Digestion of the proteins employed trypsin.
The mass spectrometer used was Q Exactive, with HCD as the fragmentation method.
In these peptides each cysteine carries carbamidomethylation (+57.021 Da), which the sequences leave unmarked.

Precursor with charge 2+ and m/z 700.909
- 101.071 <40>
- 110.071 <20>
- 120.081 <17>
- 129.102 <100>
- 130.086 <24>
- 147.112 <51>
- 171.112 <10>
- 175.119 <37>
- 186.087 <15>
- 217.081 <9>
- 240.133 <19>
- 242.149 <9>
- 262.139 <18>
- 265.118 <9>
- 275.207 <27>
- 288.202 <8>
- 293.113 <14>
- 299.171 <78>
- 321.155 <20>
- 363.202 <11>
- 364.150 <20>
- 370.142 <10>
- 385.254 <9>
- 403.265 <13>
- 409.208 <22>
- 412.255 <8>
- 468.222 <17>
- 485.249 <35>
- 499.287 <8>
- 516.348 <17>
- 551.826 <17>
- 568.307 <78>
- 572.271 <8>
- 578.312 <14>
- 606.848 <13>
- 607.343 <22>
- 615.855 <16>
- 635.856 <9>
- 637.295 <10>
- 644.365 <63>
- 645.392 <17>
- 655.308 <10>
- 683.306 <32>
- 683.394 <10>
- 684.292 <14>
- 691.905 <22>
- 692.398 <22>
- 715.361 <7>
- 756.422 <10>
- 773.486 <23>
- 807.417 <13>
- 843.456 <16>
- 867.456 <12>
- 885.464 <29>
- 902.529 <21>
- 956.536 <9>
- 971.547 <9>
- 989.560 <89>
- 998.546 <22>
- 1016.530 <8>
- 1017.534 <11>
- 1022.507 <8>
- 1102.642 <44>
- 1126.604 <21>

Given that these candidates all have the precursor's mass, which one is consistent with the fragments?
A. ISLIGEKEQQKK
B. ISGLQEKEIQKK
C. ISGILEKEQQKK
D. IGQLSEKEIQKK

D, IGQLSEKEIQKK.

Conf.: 99%
Fragment matches:
101.071 → imm(Q)
129.102 → y1-H2O
130.086 → y1-NH3
147.112 → y1
171.112 → b2
186.087 → int. GQ
217.081 → int. SE
242.149 → int. QL
275.207 → y2
299.171 → b3
385.254 → y3-H2O
403.265 → y3
412.255 → b4
499.287 → b5
516.348 → y4
551.826 → y9 2+
606.848 → y10-H2O 2+
607.343 → y10-NH3 2+
615.855 → y10 2+
635.856 → y11-NH3 2+
644.365 → y11 2+
645.392 → y5
691.905 → prec-H2O 2+
692.398 → prec-NH3 2+
756.422 → b7
773.486 → y6
867.456 → b8-H2O
885.464 → b8
902.529 → y7
971.547 → y8-H2O
989.560 → y8
998.546 → b9
1102.642 → y9
1126.604 → b10